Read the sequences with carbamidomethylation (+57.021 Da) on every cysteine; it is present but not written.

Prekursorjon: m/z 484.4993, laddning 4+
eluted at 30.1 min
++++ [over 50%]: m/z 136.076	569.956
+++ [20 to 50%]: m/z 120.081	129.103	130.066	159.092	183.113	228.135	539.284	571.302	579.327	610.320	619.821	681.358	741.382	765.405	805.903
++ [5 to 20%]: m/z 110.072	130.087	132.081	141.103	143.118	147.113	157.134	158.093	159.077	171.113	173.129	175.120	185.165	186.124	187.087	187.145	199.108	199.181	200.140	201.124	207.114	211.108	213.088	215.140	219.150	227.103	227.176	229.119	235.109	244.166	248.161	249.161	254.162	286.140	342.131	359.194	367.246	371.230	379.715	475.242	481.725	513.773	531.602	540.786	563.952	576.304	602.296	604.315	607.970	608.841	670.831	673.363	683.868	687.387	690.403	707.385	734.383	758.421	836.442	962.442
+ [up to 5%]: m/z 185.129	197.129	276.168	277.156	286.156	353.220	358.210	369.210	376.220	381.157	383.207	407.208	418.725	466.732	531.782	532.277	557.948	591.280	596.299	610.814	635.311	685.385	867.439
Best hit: INPEDKSALRAEGFMTR
How sure: 99%
Cleavages seen: 11 of 16
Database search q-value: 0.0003
Precursor neutral mass: 1933.968 Da
Order not shown by the fragments: L9-F14
Fragment matches:
| m/z | ion |
|---|---|
| 120.081 | imm. F |
| 158.093 | y1-NH3+ |
| 175.120 | y1+ |
| 200.140 | a2+ |
| 211.108 | b2-NH3+ |
| 228.135 | b2+ |
| 276.168 | y2+ |
| 342.131 | int PED |
| 407.208 | y3+ |
| 475.242 | y8-H2O++ |
| 531.782 | y9-H2O++ |
| 532.277 | y9-NH3++ |
| 540.786 | y9++ |
| 569.956 | y15+++ |
| 576.304 | y10++ |
| 607.970 | y16+++ |
| 610.814 | y11-H2O++ |
| 619.821 | y11++ |
| 683.868 | y12++ |
| 741.382 | y13++ |
| 805.903 | y14++ |

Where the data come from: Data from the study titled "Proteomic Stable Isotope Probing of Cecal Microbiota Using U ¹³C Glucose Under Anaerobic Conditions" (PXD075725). Conditions of this sample: organism: mouse cecal microbiota; treatment: 100% U-13C glucose labelling; medium: deoxygenated M9 medium with 0.3 g/L sodium thioglycolate; setting: anaerobic incubation. The digestion used trypsin. Instrument = Orbitrap Fusion Lumos; fragmentation = HCD.